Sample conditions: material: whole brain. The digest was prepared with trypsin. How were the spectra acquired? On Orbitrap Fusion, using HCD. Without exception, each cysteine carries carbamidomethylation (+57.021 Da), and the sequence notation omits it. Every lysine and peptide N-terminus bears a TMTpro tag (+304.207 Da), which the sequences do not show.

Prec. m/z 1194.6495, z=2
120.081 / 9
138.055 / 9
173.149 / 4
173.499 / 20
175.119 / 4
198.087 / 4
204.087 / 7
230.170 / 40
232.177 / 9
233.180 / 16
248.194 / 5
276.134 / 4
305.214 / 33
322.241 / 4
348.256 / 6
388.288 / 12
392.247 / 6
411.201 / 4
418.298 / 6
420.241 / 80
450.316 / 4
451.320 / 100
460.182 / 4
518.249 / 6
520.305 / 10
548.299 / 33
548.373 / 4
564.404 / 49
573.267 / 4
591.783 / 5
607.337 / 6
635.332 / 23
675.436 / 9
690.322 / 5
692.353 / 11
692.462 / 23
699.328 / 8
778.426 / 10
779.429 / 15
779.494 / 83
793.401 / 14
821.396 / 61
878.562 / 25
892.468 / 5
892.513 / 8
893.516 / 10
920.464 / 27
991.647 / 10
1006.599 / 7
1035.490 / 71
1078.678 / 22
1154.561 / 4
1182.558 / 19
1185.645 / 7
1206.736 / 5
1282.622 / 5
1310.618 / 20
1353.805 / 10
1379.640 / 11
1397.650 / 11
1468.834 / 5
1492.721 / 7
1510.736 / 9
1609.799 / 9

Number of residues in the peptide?
A total of 16 residues.

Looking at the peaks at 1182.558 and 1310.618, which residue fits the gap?
gap=128.060; residue=glutamine (Q); residue mass=128.059

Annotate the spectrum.
120.081  imm(F)
276.134  FQ internal
305.214  intact tag
392.247  a1+
420.241  b1+
451.320  y1+
520.305  a2+
548.299  b2+
564.404  y2+
607.337  a3+
635.332  b3+
675.436  y3-NH3+
692.353  b4+
692.462  y3+
779.494  y4+
793.401  a5+
821.396  b5+
878.562  y5+
892.468  a6+
920.464  b6+
991.647  y6+
1035.490  b7+
1078.678  y7+
1154.561  a8+
1182.558  b8+
1185.645  precursor-H2O++
1206.736  y8+
1282.622  a9+
1310.618  b9+
1353.805  y9+
1379.640  b10-H2O+
1397.650  b10+
1468.834  y10+
1492.721  b11-H2O+
1510.736  b11+
1609.799  b12+

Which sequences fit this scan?
DQSGEVDFQSLVSQLK
Reliability: 0.99
Close rivals: nothing close

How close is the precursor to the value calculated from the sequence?
The calculated value is m/z 1194.6488, and the resulting error is +0.6 ppm.